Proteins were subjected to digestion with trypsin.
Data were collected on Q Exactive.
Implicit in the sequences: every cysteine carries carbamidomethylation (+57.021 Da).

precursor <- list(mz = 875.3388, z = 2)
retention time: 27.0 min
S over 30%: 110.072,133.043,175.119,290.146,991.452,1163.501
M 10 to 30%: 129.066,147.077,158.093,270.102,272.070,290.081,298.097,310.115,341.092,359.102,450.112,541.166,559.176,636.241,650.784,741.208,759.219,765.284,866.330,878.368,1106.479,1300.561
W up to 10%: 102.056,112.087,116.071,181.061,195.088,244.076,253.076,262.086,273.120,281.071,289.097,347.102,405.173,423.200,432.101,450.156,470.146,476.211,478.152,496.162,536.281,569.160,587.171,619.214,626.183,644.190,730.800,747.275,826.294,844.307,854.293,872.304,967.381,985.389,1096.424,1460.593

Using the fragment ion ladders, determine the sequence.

Taking the precursor at m/z 875.3388 with its charge of 2+, we get a neutral mass of 1748.663 Da.

y-ion ladder, read starting at the C-terminus, from H2O plus a proton (19.018):
y1 175.119: +156.101 = R
y2 290.146: +115.027 = D
y3 405.173: +115.027 = D
y4 476.211: +71.038 = A
y5 636.241: +160.030 = C(+57.02)
y6 765.284: +129.043 = E
y7 878.368: +113.084 = L/I
y8 991.452: +113.084 = L/I
y9 1106.479: +115.027 = D
y10 1163.501: +57.022 = G
y11 1300.561: +137.060 = H
y12 1460.593: +160.032 = C(+57.02)
The gap from the last y ion to the whole peptide (MH+) is 289.08, which corresponds to tentatively C(+57.02) + E, order unknown

b ladder as read from the N-terminus, with a proton (1.007) as the base:
b2 290.081: +289.074 = tentatively C(+57.02) + E, order unknown
b3 450.112: +160.031 = C(+57.02)
b4 587.171: +137.059 = H
b5 644.190: +57.019 = G
b6 759.219: +115.029 = D
b7 872.304: +113.085 = L/I
b8 985.389: +113.085 = L/I

These singly charged ions give only part of the sequence: {289.074}CHGDLLECADDR. Mass does not tell L from I, so L stands for either.

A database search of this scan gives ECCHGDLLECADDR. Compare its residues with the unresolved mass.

- EC[Carbamidomethyl]: calculated 289.073, observed 289.074
The whole peptide comes to 1748.655 Da, against 1748.663 measured.

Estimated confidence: 99%
Interpreted peaks: 175.119 = y1 +R; 290.146 = y2 +D; 405.173 = y3 +D; 476.211 = y4 +A; 636.241 = y5 +C; 765.284 = y6 +E; 878.368 = y7 +L; 991.452 = y8 +L; 1106.479 = y9 +D; 1163.501 = y10 +G; 1300.561 = y11 +H; 650.784 = y11(2+); 1460.593 = y12 +C; 730.800 = y12(2+); 290.081 = b2 +EC; 450.112 = b3 +C; 587.171 = b4 +H; 644.190 = b5 +G; 759.219 = b6 +D; 872.304 = b7 +L; 985.389 = b8 +L; 158.093 = y1-NH3; 273.120 = y2-NH3; 619.214 = y5-NH3; 747.275 = y6-H2O; 272.070 = b2-H2O; 432.101 = b3-H2O; 569.160 = b4-H2O; 626.183 = b5-H2O; 741.208 = b6-H2O; 854.293 = b7-H2O; 967.381 = b8-H2O; 1096.424 = b9-H2O; 102.056 = a1; 262.086 = a2; 559.176 = a4; 844.307 = a7; 866.330 = prec-H2O(2+); 195.088 = internal-HG; 270.102 = internal-CH-CO; 298.097 = internal-CH; 310.115 = internal-HGD; 347.102 = internal-CAD; 423.200 = internal-HGDL; 470.146 = internal-CHGD; 110.072 = immonium H; 112.087 = immonium R-NH3; 133.043 = immonium C(cam)